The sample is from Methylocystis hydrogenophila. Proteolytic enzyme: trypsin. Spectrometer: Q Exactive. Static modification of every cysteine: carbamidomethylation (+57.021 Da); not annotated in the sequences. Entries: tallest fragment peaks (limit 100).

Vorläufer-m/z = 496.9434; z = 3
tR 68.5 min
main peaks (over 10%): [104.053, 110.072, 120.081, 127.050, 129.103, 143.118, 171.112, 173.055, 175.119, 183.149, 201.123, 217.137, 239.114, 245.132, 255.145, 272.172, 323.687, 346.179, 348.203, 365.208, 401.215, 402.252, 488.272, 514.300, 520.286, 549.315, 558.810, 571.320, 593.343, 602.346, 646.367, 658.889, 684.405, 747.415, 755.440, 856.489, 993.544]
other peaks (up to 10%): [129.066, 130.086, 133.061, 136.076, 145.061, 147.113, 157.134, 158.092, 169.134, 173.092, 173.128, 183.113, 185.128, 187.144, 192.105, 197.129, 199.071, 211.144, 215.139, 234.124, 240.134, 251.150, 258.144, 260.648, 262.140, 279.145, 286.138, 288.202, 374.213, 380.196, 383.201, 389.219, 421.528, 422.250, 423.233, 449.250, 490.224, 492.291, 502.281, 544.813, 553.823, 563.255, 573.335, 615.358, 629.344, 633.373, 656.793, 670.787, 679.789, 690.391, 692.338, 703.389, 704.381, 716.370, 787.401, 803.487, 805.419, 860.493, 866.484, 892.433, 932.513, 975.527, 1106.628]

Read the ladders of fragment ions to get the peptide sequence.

Converting the precursor at m/z 496.9434 (3+) to neutral mass gives 1487.808 Da.

Stepping through the y ions from the C-terminus, beginning from water plus a proton (19.018):
y1 175.119: +156.101 = R
y2 272.172: +97.053 = P
y3 401.215: +129.043 = E
y4 514.300: +113.085 = L/I
y5 571.320: +57.020 = G
y6 684.405: +113.085 = L/I
y7 755.440: +71.035 = A
y8 856.489: +101.049 = T
y9 993.544: +137.055 = H
y10 1106.628: +113.084 = L/I
What is left from the last y ion to MH+: 382.19 = a stretch of undetermined residues

b-ion series, N-terminus onward, starting at 1.007 (a proton):
b2 173.055: +172.048 = a gap consistent with D + G
b3 286.138: +113.083 = L/I
b? 805.419: +519.281 = a stretch of undetermined residues
b? 975.527: +170.108 = a gap consistent with A + V, or G + L/I

From b 286.138, y 1106.628 and the neutral mass: 97.06 = P

Result: [gap 172.048]LPLHTALGLEPR, incomplete where a mass is shown. Any L could be I.

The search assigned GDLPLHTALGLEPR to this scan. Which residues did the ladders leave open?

172.048 = GD (calculated 172.048)
The whole peptide comes to 1487.810 Da, against 1487.808 measured.

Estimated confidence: secure, 99%
Ion assignments:
110.072: H immonium
143.118: int LG-28
145.061: a2
157.134: int AL-28
158.092: y1-17
171.112: int LG
173.055: b2
173.092: int TA
175.119: y1
183.149: int LP-28
185.128: int AL
192.105: y3-18^2
211.144: int LP
239.114: int HT
251.150: int LH
255.145: y2-17
258.144: a3
272.172: y2
286.138: b3
348.203: int PLH
383.201: y3-18
401.215: y3
423.233: int LHTA
449.250: int PLHT
488.272: b10^2
514.300: y4
520.286: int PLHTA
544.813: b11^2
553.823: y10^2
571.320: y5
593.343: y11-18^2
602.346: y11^2
633.373: int PLHTAL
658.889: y12^2
684.405: y6
716.370: b7-18
755.440: y7
805.419: b8
856.489: y8
975.527: b10
993.544: y9
1106.628: y10
Likely co-fragmented peptide: MLTPFGVAR (2+, m/z 496.27): b2 245.132, b3 346.179, y5 549.315, y6 646.367, y7 747.415, y8 860.493